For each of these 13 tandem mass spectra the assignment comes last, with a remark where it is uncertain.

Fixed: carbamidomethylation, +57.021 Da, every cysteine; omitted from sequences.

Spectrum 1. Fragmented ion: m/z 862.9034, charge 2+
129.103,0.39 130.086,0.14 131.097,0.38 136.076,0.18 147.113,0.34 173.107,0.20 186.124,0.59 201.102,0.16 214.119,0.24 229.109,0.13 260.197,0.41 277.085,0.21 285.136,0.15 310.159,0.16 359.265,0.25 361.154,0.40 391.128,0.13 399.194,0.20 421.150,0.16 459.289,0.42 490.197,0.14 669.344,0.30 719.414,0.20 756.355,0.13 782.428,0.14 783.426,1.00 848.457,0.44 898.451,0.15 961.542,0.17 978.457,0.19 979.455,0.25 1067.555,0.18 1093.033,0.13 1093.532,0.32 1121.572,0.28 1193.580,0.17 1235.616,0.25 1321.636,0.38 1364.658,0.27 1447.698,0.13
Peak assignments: 129.103 = y1-18, 130.086 = y1-17, 147.113 = y1, 186.124 = a2, 214.119 = b2, 260.197 = y2, 277.085 = M[+15.9949]E internal, 359.265 = y3, 361.154 = b3, 391.128 = M[+15.9949]EN internal, 490.197 = b4, 719.414 = y6, 756.355 = y12(2+), 848.457 = y7, 961.542 = y8, 1121.572 = y9, 1235.616 = y10, 1364.658 = y11, 1447.698 = y12-64
Rank 1: NVM[+15.9949]ENCIENM[+15.9949]VVLK, probability 0.99
Theoretical neutral mass: 1723.7943 Da; Organism: Arabidopsis thaliana

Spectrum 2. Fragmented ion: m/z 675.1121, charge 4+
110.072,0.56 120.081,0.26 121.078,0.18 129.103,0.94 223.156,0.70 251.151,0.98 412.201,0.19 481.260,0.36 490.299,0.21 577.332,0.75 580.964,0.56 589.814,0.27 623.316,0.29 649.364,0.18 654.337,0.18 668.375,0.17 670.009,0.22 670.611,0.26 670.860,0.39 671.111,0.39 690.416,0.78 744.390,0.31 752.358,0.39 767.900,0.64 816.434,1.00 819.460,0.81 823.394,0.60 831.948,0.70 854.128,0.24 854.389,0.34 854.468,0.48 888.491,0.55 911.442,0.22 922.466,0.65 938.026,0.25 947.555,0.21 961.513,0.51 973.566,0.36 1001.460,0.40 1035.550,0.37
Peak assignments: 110.072 = immonium H, 223.156 = a2, 251.151 = b2, 412.201 = b8(2+), 490.299 = y4, 577.332 = y5, 589.814 = y10(2+), 623.316 = b6, 649.364 = y17(3+), 654.337 = y11(2+), 670.009 = b18(3+), 670.611 = prec-18(4+), 670.860 = prec-17(4+), 671.111 = prec-17(4+)+i, 690.416 = y6, 752.358 = b7, 767.900 = y13(2+), 816.434 = y22(3+), 819.460 = y7, 823.394 = b8, 831.948 = y14(2+), 854.128 = y23(3+), 854.468 = y23(3+)+i, 888.491 = y15(2+), 922.466 = b9, 938.026 = y16(2+), 947.555 = y8, 1035.550 = b10
Rank 1: HLSGLDEAVIKNIEACKELSTITR, probability 0.99
Theoretical neutral mass: 2696.4167 Da; Organism: Arabidopsis thaliana

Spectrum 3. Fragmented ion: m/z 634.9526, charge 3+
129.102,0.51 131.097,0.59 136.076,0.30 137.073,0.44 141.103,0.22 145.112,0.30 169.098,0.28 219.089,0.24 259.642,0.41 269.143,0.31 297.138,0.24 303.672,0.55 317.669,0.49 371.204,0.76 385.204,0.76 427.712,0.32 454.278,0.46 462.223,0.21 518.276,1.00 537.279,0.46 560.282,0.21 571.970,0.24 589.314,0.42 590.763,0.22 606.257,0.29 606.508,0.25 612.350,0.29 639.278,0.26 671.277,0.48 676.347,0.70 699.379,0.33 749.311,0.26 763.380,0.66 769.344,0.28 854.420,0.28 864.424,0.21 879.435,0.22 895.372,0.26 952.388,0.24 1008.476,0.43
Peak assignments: 136.076 = immonium Y, 141.103 = AP-28 internal, 169.098 = AP internal, 259.642 = y4(2+), 269.143 = b5-98(2+), 317.669 = b6-98(2+), 371.204 = b3, 427.712 = b8-98(2+), 454.278 = y4-64, 518.276 = y4, 537.279 = b5-98, 589.314 = y5, 612.350 = y6-64, 676.347 = y6, 699.379 = y7-64, 763.380 = y7, 854.420 = b8-98, 864.424 = y8, 895.372 = b7, 952.388 = b8, 1008.476 = y10
Rank 1: RDVPS[+79.9663]PYGSTSSAPVM[+15.9949]R, probability 0.99
Theoretical neutral mass: 1901.8343 Da

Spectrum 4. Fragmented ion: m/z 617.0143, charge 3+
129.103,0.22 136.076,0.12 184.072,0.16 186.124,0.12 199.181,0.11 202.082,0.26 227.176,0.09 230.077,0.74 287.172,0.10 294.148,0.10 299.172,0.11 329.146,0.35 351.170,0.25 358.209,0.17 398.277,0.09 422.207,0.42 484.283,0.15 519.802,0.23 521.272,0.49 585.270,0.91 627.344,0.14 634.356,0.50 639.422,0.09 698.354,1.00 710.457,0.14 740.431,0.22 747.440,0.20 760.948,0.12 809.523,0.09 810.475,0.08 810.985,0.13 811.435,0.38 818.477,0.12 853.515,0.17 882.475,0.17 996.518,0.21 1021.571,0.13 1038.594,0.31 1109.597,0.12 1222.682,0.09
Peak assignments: 129.103 = y1-18, 136.076 = immonium Y, 186.124 = GK internal, 199.181 = LL-28 internal, 202.082 = a2, 227.176 = LL internal, 230.077 = b2, 287.172 = y3-64, 294.148 = y2, 299.172 = LNA internal, 329.146 = b3, 351.170 = y3, 358.209 = y4-64, 398.277 = VGKL internal, 422.207 = y4, 484.283 = b9(2+), 519.802 = b10(2+), 521.272 = y5-64, 585.270 = y5, 627.344 = b6, 634.356 = y6-64, 698.354 = y6, 740.431 = b7, 747.440 = y7-64, 760.948 = y14(2+), 810.475 = y15(2+), 810.985 = y15(2+)+i, 811.435 = y7, 818.477 = y8-64, 853.515 = b8, 882.475 = y8, 996.518 = y9, 1021.571 = b10-17, 1038.594 = b10, 1109.597 = y10, 1222.682 = y11
Rank 1: NDVGKLLLNALLYAGM[+15.9949]K, probability 0.99
Theoretical neutral mass: 1848.0179 Da

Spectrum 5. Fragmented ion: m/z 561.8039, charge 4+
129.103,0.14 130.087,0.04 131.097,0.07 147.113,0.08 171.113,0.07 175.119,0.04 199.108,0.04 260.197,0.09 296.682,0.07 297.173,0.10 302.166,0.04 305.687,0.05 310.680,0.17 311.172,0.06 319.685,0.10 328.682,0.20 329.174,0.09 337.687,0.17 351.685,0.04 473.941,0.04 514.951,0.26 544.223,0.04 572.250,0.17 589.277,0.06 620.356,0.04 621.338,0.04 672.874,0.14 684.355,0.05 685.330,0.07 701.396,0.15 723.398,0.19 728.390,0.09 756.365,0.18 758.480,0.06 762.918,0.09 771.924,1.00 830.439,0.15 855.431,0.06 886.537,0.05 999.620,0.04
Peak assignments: 129.103 = y1-18, 130.087 = y1-17, 147.113 = y1, 171.113 = GL internal, 199.108 = PT internal, 260.197 = y2, 351.685 = b6(2+), 514.951 = y13(3+), 544.223 = PTSEE internal, 572.250 = b5-17, 589.277 = b5, 620.356 = y10-18(2+), 672.874 = y11(2+), 684.355 = b6-18, 685.330 = b6-17, 723.398 = y12(2+), 758.480 = y6, 762.918 = y13-18(2+), 771.924 = y13(2+), 886.537 = y7, 999.620 = y8
Rank 1: QKQM[+15.9949]GLPTSEELQKQEILK, probability 0.99
Theoretical neutral mass: 2243.1831 Da; Organism: Arabidopsis thaliana

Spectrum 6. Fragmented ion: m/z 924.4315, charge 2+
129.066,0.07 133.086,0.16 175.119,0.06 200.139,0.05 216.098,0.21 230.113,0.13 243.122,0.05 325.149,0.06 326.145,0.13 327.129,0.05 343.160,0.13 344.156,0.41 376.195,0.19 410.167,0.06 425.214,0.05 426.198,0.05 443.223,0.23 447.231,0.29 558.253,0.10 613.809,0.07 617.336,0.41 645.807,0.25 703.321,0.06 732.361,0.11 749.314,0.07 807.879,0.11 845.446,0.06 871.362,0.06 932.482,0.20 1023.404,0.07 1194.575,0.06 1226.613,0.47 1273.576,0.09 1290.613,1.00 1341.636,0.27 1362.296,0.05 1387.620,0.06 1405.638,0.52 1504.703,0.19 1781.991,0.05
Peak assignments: 175.119 = y1, 216.098 = b2, 230.113 = TQ internal, 326.145 = b3-18, 327.129 = b3-17, 343.160 = QVD internal, 344.156 = b3, 376.195 = y3, 425.214 = b4-18, 426.198 = b4-17, 443.223 = b4, 447.231 = y4, 558.253 = b5, 613.809 = y12-64(2+), 617.336 = y6, 645.807 = y12(2+), 703.321 = y13(2+), 732.361 = y7, 807.879 = y15-18(2+), 845.446 = y8, 932.482 = y9, 1226.613 = y12-64, 1273.576 = y12-17, 1290.613 = y12, 1341.636 = y13-64, 1387.620 = y13-18, 1405.638 = y13, 1504.703 = y14
Rank 1: NTQVDPNM[+15.9949]SLDGLASNR, probability 0.99
Theoretical neutral mass: 1846.8479 Da

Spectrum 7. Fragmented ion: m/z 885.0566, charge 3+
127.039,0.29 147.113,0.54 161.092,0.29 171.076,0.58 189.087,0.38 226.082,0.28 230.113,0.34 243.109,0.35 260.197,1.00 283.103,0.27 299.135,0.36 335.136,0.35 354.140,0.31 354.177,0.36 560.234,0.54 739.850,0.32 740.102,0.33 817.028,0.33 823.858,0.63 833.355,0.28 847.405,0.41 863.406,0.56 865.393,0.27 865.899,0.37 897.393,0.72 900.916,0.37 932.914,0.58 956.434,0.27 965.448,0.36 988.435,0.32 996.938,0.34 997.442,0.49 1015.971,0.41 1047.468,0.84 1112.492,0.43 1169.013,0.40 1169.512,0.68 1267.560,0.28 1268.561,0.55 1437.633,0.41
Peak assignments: nothing assigned
Rank 1: no peptide assigned

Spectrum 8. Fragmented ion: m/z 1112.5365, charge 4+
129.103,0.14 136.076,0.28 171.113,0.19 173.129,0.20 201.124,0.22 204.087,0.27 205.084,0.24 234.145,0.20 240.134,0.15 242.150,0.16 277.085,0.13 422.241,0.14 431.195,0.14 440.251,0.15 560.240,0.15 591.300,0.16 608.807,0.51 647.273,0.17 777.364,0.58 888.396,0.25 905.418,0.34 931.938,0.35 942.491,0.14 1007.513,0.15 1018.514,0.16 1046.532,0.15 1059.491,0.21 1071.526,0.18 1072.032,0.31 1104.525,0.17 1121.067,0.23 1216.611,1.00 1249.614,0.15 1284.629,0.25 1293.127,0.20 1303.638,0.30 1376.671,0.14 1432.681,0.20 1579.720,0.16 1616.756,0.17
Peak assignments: nothing assigned
Rank 1: unassigned

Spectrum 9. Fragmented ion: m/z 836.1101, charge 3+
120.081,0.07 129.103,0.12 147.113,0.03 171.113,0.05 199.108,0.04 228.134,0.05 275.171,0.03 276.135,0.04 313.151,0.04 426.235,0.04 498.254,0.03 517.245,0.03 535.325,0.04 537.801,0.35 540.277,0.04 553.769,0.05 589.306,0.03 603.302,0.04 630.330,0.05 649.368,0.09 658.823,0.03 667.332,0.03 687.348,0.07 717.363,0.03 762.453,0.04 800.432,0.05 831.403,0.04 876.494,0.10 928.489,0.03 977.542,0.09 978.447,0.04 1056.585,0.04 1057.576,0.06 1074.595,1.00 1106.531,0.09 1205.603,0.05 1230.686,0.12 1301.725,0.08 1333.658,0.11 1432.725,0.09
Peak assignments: 120.081 = immonium F, 129.103 = y1-18, 147.113 = y1, 171.113 = VA internal, 199.108 = PT internal, 228.134 = QV internal, 275.171 = y2, 276.135 = FQ internal, 313.151 = PTN internal, 426.235 = PTNI internal, 517.245 = b4, 535.325 = y4, 537.801 = y9(2+), 540.277 = PTNIN internal, 553.769 = b9(2+), 603.302 = b10(2+), 630.330 = b5, 649.368 = y5, 658.823 = b12-17(2+), 667.332 = b12(2+), 687.348 = PTNINF internal, 717.363 = b6, 762.453 = y6, 831.403 = b7, 876.494 = y7, 977.542 = y8, 1056.585 = y9-18, 1057.576 = y9-17, 1074.595 = y9, 1106.531 = b9, 1205.603 = b10, 1230.686 = y11, 1301.725 = y12, 1333.658 = b12, 1432.725 = b13
Rank 1: LKDCLSNFQVAGVPTNINFLQK, probability 0.99
Theoretical neutral mass: 2505.3050 Da; Organism: Arabidopsis thaliana

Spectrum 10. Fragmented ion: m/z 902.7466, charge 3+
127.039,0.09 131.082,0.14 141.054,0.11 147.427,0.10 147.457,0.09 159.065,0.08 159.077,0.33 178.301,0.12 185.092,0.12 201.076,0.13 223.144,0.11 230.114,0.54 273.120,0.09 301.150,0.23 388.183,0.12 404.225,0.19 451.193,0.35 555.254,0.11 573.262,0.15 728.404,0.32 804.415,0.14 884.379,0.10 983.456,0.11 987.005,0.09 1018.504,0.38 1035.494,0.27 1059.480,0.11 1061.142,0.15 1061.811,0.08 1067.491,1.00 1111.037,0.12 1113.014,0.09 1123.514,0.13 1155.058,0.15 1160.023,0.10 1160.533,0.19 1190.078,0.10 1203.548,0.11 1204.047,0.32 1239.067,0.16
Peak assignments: nothing assigned
Rank 1: not identified

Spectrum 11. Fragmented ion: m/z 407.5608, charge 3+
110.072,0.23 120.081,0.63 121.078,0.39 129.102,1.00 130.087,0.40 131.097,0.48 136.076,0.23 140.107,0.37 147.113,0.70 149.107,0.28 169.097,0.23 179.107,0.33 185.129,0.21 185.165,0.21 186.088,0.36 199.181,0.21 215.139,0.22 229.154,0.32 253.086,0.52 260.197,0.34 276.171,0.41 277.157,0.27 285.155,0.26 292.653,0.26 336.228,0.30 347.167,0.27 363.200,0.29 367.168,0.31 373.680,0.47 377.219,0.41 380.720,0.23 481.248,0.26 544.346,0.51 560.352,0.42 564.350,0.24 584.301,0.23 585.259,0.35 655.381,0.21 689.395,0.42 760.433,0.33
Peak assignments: nothing assigned
Rank 1: unknown

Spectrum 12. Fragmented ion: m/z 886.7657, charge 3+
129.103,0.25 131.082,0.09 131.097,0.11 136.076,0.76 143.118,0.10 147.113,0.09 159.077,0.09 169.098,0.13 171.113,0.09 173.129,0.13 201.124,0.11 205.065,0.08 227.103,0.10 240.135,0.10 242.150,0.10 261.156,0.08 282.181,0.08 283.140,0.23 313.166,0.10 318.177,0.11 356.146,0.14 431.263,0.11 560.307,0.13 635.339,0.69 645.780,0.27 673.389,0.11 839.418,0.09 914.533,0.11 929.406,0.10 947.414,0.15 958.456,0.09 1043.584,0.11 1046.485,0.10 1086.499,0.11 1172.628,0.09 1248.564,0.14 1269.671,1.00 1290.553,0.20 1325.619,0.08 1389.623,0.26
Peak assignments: 129.103 = y1-18, 131.082 = y2(2+), 143.118 = LG-28 internal, 147.113 = y1, 159.077 = AS internal, 169.098 = PA internal, 171.113 = LG internal, 173.129 = TV-28 internal, 201.124 = TV internal, 205.065 = b2, 227.103 = PE internal, 242.150 = LQ internal, 261.156 = y2, 318.177 = y3, 356.146 = PEE internal, 431.263 = y4, 560.307 = y5, 635.339 = y11(2+), 645.780 = b12(2+), 673.389 = y6, 914.533 = y8, 947.414 = b9, 1043.584 = y9, 1046.485 = b10, 1172.628 = y10, 1269.671 = y11, 1290.553 = b12, 1325.619 = b13-64, 1389.623 = b13
Rank 1: GM[+15.9949]EEKPASTVEDVPEELQLELGNK, probability 0.99
Theoretical neutral mass: 2657.2742 Da

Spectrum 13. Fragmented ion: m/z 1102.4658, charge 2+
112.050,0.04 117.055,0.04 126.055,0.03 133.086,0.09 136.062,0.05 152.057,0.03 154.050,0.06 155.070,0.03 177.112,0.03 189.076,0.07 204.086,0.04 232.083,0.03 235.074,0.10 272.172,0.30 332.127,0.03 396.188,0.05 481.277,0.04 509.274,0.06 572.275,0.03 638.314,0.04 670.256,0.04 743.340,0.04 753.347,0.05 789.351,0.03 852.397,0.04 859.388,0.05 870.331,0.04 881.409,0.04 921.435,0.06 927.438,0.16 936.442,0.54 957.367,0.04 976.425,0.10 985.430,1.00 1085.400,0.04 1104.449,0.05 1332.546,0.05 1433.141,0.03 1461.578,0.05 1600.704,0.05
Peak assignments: nothing assigned
Rank 1: unknown

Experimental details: The sample derives from Arabidopsis thaliana. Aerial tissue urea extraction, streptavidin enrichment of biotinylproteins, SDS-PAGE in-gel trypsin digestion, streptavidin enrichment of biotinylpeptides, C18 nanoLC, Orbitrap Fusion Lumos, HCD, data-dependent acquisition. The mass spectrometer used for acquisition was Orbitrap Fusion Lumos.